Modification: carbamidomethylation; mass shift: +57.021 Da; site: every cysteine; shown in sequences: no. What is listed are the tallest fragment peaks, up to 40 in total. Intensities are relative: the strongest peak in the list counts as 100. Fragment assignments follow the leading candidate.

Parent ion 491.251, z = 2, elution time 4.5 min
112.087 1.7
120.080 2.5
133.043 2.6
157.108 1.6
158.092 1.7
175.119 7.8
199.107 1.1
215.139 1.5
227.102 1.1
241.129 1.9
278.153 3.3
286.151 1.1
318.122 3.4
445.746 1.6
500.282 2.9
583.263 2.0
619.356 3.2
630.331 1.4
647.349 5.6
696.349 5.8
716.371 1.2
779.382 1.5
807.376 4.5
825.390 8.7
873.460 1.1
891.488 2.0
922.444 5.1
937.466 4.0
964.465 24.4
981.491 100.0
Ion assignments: 175.119 y1 | 583.263 y4 | 696.349 y5 | 825.390 y6 | 286.151 b2 | 500.282 b4 | 647.349 b5 | 807.376 b6 | 157.108 y1-H2O | 158.092 y1-NH3 | 318.122 y2-NH3 | 619.356 a5 | 779.382 a6 | 981.491 precursor | 112.087 imm(R-NH3) | 120.080 imm(F) | 133.043 imm(C(cam))
Candidate: RELTFCR 0.99
Modifications: only the fixed ones
Calculated mass: 980.4862 Da
Explained intensity: 76%

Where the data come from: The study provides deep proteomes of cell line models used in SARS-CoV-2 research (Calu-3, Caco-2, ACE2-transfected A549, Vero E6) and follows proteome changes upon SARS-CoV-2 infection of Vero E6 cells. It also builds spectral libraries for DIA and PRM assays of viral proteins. Sample conditions: material: cells. Protease for the digest: trypsin. Measured on Orbitrap Fusion Lumos.